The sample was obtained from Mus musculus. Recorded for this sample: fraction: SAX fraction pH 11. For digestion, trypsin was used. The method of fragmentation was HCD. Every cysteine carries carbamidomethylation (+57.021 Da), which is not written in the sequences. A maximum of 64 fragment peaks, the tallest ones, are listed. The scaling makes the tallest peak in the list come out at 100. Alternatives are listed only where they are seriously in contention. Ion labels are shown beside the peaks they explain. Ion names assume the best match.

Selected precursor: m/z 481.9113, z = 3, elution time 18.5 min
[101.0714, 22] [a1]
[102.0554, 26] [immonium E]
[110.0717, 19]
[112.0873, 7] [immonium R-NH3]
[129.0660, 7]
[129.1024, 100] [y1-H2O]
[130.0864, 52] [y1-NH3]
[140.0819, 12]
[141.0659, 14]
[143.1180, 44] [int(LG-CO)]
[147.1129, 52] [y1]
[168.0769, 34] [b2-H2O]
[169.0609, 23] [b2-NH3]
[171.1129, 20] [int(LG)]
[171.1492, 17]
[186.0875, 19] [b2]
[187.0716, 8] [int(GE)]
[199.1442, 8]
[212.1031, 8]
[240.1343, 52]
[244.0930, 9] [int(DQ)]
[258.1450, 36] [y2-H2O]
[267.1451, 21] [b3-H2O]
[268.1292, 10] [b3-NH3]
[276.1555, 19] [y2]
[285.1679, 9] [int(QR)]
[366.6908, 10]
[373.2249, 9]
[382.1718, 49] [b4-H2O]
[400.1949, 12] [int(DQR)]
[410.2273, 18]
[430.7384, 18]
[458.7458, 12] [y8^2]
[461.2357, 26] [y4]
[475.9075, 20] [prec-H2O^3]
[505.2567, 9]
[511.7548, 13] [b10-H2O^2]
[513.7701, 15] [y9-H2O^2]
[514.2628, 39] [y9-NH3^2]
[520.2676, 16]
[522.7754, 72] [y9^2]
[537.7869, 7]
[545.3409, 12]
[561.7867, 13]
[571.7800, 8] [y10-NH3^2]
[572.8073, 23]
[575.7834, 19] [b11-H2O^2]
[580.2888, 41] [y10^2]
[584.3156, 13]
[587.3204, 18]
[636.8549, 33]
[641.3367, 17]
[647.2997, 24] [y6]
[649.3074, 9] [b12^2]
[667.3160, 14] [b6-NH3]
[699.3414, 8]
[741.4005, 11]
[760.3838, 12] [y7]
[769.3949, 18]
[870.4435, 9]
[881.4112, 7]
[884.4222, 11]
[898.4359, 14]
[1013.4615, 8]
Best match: QGVDQRLGEGQEK (confidence 99%)
Formula: C58H98N20O23
Monoisotopic mass: 1442.7114 Da
Precursor error: +0.5 ppm
Explained intensity: 67%
Backbone bonds with an ion: 9 of 12
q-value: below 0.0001
Source protein: Perilipin-3 (Plin3, Q9DBG5)
Location: 288-300
Taxon: Mus musculus
Neutral mass: 1442.712 Da
Order not fixed by the main ion series: Q1-G2, G8-E9, G10-Q11